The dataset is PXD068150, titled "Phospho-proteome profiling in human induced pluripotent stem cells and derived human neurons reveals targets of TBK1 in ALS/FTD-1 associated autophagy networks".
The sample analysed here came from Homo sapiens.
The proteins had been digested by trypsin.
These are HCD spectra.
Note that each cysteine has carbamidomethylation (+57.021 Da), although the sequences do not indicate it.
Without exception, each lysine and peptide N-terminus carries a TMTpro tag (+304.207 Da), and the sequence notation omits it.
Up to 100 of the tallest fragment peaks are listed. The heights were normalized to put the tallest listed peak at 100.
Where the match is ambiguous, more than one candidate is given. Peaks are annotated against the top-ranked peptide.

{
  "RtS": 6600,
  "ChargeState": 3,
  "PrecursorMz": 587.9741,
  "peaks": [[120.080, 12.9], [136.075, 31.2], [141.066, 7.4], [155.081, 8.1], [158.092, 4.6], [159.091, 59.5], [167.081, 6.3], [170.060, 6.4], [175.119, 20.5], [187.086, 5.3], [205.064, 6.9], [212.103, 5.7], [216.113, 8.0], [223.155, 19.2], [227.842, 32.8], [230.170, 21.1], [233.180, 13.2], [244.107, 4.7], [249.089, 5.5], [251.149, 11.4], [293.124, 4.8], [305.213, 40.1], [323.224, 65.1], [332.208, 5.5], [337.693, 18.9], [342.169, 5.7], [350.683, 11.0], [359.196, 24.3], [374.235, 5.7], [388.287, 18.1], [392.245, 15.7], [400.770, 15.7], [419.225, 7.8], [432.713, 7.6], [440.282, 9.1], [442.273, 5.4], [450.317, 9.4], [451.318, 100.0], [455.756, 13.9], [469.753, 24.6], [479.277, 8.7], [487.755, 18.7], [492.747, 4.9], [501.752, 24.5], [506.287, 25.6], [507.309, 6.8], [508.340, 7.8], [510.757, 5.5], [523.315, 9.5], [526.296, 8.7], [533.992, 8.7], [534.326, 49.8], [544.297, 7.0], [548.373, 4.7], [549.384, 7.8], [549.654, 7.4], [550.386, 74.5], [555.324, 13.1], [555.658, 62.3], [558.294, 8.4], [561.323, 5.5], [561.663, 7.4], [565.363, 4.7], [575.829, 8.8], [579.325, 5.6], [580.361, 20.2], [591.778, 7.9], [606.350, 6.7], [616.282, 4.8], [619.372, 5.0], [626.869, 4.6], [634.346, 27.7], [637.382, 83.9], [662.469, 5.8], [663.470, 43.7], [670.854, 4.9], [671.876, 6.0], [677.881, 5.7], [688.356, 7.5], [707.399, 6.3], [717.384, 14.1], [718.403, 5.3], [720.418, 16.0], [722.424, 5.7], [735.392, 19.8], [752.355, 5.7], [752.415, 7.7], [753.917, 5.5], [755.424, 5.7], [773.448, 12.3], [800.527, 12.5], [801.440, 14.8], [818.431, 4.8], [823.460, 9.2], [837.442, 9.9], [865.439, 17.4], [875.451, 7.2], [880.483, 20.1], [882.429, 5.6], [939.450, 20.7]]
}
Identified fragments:
| m/z | ion |
|---|---|
| 451.318 | y1 |
| 580.361 | y2 |
| 637.382 | y3 |
| 823.460 | y4 |
| 880.483 | y5 |
| 392.245 | b1 |
| 506.287 | b2 |
| 634.346 | b3 |
| 735.392 | b4 |
| 882.429 | b5 |
| 939.450 | b6 |
| 619.372 | y3-H2O |
| 717.384 | b4-H2O |
| 818.431 | b5-CH4SO |
| 875.451 | b6-CH4SO |
| 606.350 | a3 |
| 707.399 | a4 |
| 159.091 | Imm-W |
| 305.213 | whole tag |
Possible sequences: {"SNQTM[+15.9949]GWGEK": "99%"}
Modifications: oxidation on M5 | Calculated mass: 1760.9013 Da | Bonds covered: 9 of 9 | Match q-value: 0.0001 | Source protein: Mitogen-activated protein kinase kinase kinase kinase 4 (MAP4K4, O95819) | Taxon: Homo sapiens | Measured neutral mass: 1760.900 Da